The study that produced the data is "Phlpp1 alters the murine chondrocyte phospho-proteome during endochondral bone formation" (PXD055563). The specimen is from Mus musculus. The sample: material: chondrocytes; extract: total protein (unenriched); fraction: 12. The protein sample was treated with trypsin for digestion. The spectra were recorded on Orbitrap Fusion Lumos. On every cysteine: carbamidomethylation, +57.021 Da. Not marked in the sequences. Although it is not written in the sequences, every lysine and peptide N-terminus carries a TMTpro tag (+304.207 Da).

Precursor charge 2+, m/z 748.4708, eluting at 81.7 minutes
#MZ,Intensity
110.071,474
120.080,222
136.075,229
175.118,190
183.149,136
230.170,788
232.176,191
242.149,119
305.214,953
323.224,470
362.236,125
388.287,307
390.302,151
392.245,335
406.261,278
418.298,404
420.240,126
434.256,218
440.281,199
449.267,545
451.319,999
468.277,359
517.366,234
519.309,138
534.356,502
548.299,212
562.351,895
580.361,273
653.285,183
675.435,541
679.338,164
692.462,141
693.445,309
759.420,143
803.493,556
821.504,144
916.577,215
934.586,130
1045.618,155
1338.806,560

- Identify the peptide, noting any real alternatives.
  SGIIQLEK
Match confidence: 99%
Alternative assignments: nothing close

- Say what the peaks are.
  242.149 internal IQ | 305.214 whole tag | 392.245 b1 | 449.267 b2 | 451.319 y1 | 534.356 a3 | 562.351 b3 | 580.361 y2 | 675.435 b4 | 693.445 y3 | 803.493 b5 | 821.504 y4 | 916.577 b6 | 934.586 y5 | 1045.618 b7